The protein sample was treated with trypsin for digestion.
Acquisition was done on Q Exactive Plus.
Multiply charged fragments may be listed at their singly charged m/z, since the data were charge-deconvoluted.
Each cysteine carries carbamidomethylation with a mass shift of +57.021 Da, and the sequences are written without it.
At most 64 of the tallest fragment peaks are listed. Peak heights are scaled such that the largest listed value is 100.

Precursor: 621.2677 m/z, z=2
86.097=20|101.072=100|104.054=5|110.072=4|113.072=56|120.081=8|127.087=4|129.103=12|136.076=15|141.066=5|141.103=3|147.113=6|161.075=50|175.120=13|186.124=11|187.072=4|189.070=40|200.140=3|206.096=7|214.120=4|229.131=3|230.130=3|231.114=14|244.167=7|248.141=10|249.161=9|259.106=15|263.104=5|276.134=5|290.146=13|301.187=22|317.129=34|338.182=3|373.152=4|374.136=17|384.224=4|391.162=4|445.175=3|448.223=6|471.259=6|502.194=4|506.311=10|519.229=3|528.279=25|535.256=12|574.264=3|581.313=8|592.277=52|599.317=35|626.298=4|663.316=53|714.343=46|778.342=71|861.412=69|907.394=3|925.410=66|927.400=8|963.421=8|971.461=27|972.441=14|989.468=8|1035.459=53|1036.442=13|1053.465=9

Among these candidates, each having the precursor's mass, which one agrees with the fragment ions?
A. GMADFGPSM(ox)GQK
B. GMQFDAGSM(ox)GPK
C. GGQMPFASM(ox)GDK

GMQFDAGSM(ox)GPK (B).

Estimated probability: 99%
Peaks accounted for: 101.072 [Q immonium] | 104.054 [M immonium] | 120.081 [F immonium] | 129.103 [y1-H2O] | 147.113 [y1] | 161.075 [a2] | 187.072 [internal DA] | 189.070 [b2] | 244.167 [y2] | 248.141 [internal QF-CO] | 263.104 [internal FD] | 276.134 [internal QF] | 301.187 [y3] | 317.129 [b3] | 384.224 [y4-CH4SO] | 391.162 [internal QFD] | 448.223 [y4] | 471.259 [y5-CH4SO] | 528.279 [y6-CH4SO] | 535.256 [y5] | 574.264 [y6-H2O] | 592.277 [y6] | 599.317 [y7-CH4SO] | 663.316 [y7] | 714.343 [y8-CH4SO] | 778.342 [y8] | 861.412 [y9-CH4SO] | 907.394 [y9-H2O] | 925.410 [y9] | 989.468 [y10-CH4SO] | 1035.459 [y10-H2O] | 1036.442 [y10-NH3] | 1053.465 [y10]